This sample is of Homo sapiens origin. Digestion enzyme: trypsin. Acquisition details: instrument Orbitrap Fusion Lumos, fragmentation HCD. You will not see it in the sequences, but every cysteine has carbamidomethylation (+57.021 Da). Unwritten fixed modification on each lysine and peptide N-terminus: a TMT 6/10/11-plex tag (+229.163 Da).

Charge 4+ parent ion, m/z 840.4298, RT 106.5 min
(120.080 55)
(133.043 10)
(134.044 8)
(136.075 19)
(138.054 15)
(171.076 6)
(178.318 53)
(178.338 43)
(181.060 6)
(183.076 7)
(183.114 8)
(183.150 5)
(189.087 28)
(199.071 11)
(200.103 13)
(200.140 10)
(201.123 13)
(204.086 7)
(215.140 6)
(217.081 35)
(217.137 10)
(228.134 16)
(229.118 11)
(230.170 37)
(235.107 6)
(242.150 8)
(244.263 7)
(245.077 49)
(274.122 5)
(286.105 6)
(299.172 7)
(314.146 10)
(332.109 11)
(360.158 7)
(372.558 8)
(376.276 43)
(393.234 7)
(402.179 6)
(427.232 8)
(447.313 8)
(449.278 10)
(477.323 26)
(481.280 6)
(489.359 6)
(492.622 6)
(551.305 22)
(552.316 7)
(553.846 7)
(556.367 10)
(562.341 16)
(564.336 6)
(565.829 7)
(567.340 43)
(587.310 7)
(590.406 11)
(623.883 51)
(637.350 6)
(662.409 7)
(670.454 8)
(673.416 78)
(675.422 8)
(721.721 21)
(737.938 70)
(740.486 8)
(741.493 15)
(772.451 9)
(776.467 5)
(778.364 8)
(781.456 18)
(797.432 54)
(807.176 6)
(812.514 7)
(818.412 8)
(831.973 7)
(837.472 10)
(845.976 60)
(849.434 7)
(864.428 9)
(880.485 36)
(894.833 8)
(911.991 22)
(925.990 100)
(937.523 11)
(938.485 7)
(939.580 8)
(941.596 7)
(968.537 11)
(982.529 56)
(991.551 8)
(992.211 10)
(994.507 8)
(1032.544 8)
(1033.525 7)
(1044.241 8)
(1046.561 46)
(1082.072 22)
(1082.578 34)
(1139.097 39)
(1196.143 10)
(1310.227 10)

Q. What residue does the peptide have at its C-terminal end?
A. Residue: aspartate (D).

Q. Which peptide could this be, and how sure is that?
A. YGTPQKLVESECLQANLVEMLFSED (firm)

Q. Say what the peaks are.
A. y1 (134.044), b1 (393.234), b3 (551.305), b6(2+) (567.340), b7(2+) (623.883), b8(2+) (673.416), b9(2+) (737.938), b10(2+) (781.456), b11(2+) (845.976), b12(2+) (925.990), b13(2+) (982.529), b14(2+) (1046.561), b15(2+) (1082.072), b16(2+) (1139.097), y2-H2O (245.077), y3-H2O (332.109), b10-H2O(2+) (772.451), internal ES-CO (189.087), internal ES-H2O (199.071), internal QA (200.103), internal NL-CO (200.140), internal VE-CO (201.123), internal ES (217.081), internal NL (228.134), internal VE (229.118), internal FS (235.107), internal LQ (242.150), internal CL (274.122), internal ANL (299.172), internal QAN (314.146), internal VEM (360.158), internal CLQ (402.179), internal LQAN (427.232), immonium F (120.080), immonium C(cam) (133.043), immonium Y (136.075), intact tag (230.170), b15(2+) 13C (1082.578)

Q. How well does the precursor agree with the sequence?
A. The computed m/z is 840.4292; the error is therefore +0.7 ppm.

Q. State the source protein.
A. Thioredoxin domain-containing protein 17 (TXNDC17, Q9BRA2), residues 99 to 123.

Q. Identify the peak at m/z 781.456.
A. Peak at m/z 781.456, assigned b10(2+): the first 10 residues (YGTPQKLVES), charge 2+.

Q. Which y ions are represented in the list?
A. y1.